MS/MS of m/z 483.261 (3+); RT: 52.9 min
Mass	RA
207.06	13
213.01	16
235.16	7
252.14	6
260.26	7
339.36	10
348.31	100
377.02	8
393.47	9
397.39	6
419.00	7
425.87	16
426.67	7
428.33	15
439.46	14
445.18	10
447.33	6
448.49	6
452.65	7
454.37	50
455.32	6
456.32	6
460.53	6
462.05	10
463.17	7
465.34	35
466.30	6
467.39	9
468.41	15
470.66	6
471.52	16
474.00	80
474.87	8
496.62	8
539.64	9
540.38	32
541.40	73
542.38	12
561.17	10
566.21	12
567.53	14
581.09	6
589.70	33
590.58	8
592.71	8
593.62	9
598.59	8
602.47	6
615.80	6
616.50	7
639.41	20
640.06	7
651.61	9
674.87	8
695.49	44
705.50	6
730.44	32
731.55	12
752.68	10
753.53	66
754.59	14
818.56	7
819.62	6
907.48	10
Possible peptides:
1. (+57.02)-RDVLPDPIHNSK (50%)
Precursor neutral mass: 1446.761 Da
Matched peaks: 348.31 = y3+, 695.49 = y6+, 907.48 = y8+, 454.37 = y8++, 428.33 = b3+, 541.40 = b4+, 753.53 = b6+, 425.87 = b7++, 651.61 = b11++, 467.39 = y4-H2O+, 468.41 = y4-NH3+, 339.36 = y6-H2O++, 542.38 = b4+ M+1, 754.59 = b6+ M+1

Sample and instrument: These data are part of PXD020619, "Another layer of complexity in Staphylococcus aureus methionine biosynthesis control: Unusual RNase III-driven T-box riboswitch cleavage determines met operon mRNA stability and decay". Organism(s): Staphylococcus aureus subsp. aureus str. Newman. The digestion used trypsin. Note that fragmentation was by CID. Fragment m/z values are accurate only to about 0.5.